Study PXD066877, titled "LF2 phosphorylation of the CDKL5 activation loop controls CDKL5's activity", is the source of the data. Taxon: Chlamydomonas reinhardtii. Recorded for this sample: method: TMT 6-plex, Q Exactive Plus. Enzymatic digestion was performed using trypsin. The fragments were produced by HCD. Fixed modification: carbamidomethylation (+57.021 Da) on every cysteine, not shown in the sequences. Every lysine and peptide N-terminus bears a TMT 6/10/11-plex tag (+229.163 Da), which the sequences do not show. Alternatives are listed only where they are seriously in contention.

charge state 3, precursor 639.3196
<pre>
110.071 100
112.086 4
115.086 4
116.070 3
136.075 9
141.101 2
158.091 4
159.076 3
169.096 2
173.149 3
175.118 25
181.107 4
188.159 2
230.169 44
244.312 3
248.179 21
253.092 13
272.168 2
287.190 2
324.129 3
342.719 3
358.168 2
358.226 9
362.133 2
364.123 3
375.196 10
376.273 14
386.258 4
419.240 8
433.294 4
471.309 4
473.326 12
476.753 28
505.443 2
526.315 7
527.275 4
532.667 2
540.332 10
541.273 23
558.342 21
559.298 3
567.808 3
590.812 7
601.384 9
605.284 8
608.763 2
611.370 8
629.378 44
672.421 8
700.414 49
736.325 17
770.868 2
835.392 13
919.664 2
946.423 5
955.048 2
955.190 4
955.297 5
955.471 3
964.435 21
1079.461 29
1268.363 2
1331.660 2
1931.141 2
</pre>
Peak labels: 110.071: Imm-H; 112.086: Imm-R-NH3; 158.091: y1-NH3; 159.076: SA internal; 175.118: y1; 230.169: whole tag; 253.092: HD internal; 287.190: b1; 324.129: AHD internal; 358.168: y3-NH3; 358.226: b2; 362.133: MTE internal; 375.196: y3; 419.240: b7++; 471.309: b3; 476.753: b8++; 540.332: b4-H2O; 541.273: b9++; 558.342: b4; 590.812: b10++; 601.384: a5; 605.284: y5; 608.763: y10++; 611.370: b5-H2O; 629.378: b5; 672.421: a6; 700.414: b6; 736.325: y6; 835.392: y7; 946.423: y8-H2O; 964.435: y8; 1079.461: y9
Sequences that fit:
#1 GALSAAHDEVMTEAER: near certain
Precursor error: +3.2 ppm
Backbone bonds with an ion: 13 of 15
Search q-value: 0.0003
Species: Chlamydomonas reinhardtii
Precursor neutral mass: 1914.937 Da
Order not shown by the fragments: T12-E13, A14-E15